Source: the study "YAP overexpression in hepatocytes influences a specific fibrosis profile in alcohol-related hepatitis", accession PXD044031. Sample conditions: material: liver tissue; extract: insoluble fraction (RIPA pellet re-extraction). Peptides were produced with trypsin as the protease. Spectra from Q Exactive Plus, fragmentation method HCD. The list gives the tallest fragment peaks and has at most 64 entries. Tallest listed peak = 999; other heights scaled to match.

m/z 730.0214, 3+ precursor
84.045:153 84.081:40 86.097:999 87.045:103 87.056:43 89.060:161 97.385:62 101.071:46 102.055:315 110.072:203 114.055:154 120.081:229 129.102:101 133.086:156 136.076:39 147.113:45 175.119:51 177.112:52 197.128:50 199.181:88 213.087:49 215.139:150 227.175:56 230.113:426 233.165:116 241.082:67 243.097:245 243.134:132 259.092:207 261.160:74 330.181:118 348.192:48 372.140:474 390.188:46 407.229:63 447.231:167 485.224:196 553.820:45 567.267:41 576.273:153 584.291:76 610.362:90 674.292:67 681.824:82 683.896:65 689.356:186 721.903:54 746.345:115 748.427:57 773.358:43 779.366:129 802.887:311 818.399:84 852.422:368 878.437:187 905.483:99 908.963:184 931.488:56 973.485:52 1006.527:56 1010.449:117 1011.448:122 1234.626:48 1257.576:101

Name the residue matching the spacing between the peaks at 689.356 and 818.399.
Between the peaks lies a gap of 129.043, matching glutamate (E), for which the residue mass is 129.043.

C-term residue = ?
R = arginine.

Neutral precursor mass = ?
2187.042 Da, calculated as (m/z − 1.00728) × 3.

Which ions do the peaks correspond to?
| m/z | ion |
|---|---|
| 175.12 | y1 |
| 447.23 | y4 |
| 576.27 | y5 |
| 689.36 | y6 |
| 818.40 | y7 |
| 931.49 | y8 |
| 681.82 | y11++ |
| 746.35 | y12++ |
| 802.89 | y13++ |
| 852.42 | y14++ |
| 908.96 | y15++ |
| 973.49 | y16++ |
| 114.06 | b1 |
| 243.10 | b2 |
| 372.14 | b3 |
| 485.22 | b4 |
| 584.29 | b5 |
| 1257.58 | b10 |
| 215.14 | internal EL-CO |
| 241.08 | internal EE-H2O |
| 243.13 | internal EL |
| 259.09 | internal EE |
| 84.05 | imm(E-H2O) |
| 86.10 | imm(L/I) |
| 87.06 | imm(N) |
| 102.06 | imm(E) |

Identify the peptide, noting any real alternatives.
[Acetyl]-AEELVLERC[Carbamidomethyl]DLELETNGR (very strong, 99%)

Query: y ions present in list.
y1, y4, y5, y6, y7, y8, y11, y12, y13, y14, y15 and y16.

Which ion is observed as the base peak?
Ion: imm(L/I). m/z: 86.097. Corresponds to the immonium ion of leucine or isoleucine.

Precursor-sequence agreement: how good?
Theoretical m/z 730.0232; mass error -2.5 ppm.

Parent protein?
Protein-glutamine gamma-glutamyltransferase 2 (TGM2, P21980), residues 2 to 19.